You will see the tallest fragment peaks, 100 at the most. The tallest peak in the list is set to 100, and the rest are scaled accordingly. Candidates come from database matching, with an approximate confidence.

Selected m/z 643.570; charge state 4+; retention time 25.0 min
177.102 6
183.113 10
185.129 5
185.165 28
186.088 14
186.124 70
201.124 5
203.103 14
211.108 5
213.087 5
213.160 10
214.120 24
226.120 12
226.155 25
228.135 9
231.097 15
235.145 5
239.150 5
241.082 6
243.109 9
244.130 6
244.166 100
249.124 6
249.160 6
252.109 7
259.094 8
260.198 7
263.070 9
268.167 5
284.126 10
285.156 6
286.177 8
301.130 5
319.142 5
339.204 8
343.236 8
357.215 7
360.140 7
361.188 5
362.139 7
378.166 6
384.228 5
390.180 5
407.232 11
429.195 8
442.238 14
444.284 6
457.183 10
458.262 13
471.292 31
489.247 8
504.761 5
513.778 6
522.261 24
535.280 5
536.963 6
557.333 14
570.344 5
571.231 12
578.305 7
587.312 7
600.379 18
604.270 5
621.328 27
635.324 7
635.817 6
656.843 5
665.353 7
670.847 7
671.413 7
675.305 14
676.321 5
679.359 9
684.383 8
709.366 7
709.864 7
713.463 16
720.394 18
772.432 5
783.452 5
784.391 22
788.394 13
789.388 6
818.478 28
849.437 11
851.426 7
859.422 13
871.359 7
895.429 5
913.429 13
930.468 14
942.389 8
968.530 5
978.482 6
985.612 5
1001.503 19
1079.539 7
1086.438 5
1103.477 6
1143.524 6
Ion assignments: 260.198 (y2), 407.232 (y3), 522.261 (y4), 621.328 (y5), 784.391 (y6), 913.429 (y7), 1143.524 (y9), 442.238 (b4), 570.344 (b5), 684.383 (b6), 783.452 (b7), 968.530 (b9), 679.359 (b13^2), 343.236 (y3-CH4SO), 458.262 (y4-CH4SO), 557.333 (y5-CH4SO), 720.394 (y6-CH4SO), 849.437 (y7-CH4SO), 895.429 (y7-H2O), 978.482 (y8-CH4SO), 239.150 (b2-NH3), 504.761 (b10-NH3^2), 578.305 (b11-NH3^2), 635.324 (b12-NH3^2), 670.847 (b13-NH3^2)
Match: VRADKNVNAGFNAATEEYVDM[Oxidation]IK, 0.99
Mods: oxidation on M21
Formula: C110H175N31O38S
Theoretical neutral mass: 2570.2435 Da
Explained intensity: 24%
Cleavages seen: 13 of 22
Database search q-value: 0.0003
Protein: Chaperonin GroEL (groEL, A0A0K2G9S5)
Protein positions: 467-489
Taxon: Nitrospira moscoviensis
Stretches of unproven order: V1-D4, N8-A9, G10-A13, T15-E16, I22-K23
Likely also present: TAIAAALADAENR [z=2] - 286.177 (b3), 357.215 (b4), 489.247 (y4), 604.270 (y5), 675.305 (y6), 788.394 (y7), 930.468 (y9), 1001.503 (y10)

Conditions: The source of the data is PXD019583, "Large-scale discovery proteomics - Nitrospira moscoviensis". Species of origin: Nitrospira moscoviensis. The sample: strain: M-1; genome: NZ_CP011801.1; material: cells; medium: NOB mineral salts medium with nitrite; setting: membrane bioreactor, steady state; extract: membrane protein fraction (DDM solubilised). Protease: trypsin. The experiment used Q Exactive as its mass spectrometer.